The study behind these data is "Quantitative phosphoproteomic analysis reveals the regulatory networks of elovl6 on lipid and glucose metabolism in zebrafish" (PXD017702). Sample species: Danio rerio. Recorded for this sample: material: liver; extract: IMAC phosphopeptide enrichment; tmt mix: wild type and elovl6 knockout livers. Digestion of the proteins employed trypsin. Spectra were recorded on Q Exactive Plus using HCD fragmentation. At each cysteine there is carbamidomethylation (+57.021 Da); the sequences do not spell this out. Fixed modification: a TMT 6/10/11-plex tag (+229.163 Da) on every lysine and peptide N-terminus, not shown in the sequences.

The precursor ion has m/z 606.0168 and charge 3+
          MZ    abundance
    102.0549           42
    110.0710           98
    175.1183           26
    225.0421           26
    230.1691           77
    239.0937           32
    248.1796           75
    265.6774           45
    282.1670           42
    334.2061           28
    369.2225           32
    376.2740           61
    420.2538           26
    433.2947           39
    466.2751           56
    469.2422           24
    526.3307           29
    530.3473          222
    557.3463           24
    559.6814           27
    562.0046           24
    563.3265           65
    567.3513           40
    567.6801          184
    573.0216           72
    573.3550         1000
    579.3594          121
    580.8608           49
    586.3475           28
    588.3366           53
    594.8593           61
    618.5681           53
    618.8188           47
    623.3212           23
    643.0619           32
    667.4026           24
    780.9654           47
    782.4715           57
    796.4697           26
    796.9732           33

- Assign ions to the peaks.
  573.3550: precursor-H3PO4+++, 530.3473: y(3), 110.0710: H immonium, 230.1691: whole tag, 376.2740: y(1), 594.8593: b(8)-H3PO4++, 265.6774: y(3)++, 433.2947: y(2), 526.3307: b(7)-H3PO4++, 334.2061: y(4)++, 420.2538: b(5)-H3PO4++, 469.2422: b(5)++, 667.4026: y(4)

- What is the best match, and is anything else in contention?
  RLS[Phospho]RDLVHPGK
Certainty: 0.99

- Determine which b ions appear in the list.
  b5.